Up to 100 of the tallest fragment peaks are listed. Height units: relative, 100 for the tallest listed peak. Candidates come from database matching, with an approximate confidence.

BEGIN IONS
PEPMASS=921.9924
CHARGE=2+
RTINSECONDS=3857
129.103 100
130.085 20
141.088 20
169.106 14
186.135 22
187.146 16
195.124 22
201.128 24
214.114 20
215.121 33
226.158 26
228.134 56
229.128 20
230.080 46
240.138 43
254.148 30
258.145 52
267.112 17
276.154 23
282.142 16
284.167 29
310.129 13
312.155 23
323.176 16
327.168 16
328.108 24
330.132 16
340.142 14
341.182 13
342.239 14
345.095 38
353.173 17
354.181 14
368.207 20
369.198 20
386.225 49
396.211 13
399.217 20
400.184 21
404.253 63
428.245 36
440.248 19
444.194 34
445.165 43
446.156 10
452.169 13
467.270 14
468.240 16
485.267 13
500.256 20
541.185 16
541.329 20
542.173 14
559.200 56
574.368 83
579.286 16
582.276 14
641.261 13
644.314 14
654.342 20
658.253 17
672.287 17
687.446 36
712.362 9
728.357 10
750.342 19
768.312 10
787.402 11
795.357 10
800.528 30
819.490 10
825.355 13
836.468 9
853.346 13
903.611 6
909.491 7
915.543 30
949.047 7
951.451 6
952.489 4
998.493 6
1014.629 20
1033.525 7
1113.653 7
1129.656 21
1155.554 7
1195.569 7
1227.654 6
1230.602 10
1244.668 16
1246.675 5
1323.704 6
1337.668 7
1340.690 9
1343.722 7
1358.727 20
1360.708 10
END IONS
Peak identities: 276.154 -> y2 +EK; 404.253 -> y3 +K; 574.368 -> y5 +GI; 687.446 -> y6 +I; 800.528 -> y7 +I; 915.543 -> y8 +D; 1014.629 -> y9 +V; 1129.656 -> y10 +D; 1244.668 -> y11 +D; 1358.727 -> y12 +N; 485.267 -> b5; 129.103 -> y1-H2O; 130.085 -> y1-NH3; 258.145 -> y2-H2O; 1227.654 -> y11-NH3; 1340.690 -> y12-H2O; 254.148 -> b3-H2O; 467.270 -> b5-H2O; 468.240 -> b5-NH3; 330.132 -> int DDV
Best candidate: GTLNVNDDVDIIGIKEK
Assignment confidence: 99%
PTMs: none; Theoretical neutral mass: 1841.9735 Da; Precursor mass error: -1.7 ppm; Bonds covered: 10 of 16; Source protein: Elongation factor Tu (tuf, P42439); Species: Corynebacterium glutamicum; Neutral mass: 1841.970 Da; Order not shown by the fragments: G1-V5, G13-I14, E16-K17

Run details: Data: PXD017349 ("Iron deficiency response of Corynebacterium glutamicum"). The sample was prepared from Corynebacterium glutamicum ATCC 13032. The sample: strain: ATCC 13032; genotype: wild type; material: cells; medium: glucose minimal medium; time: late exponential phase; treatment: regular iron; dose: 36 µM iron. Enzymatic digestion was performed using trypsin. The measurements were made on TripleTOF 6600.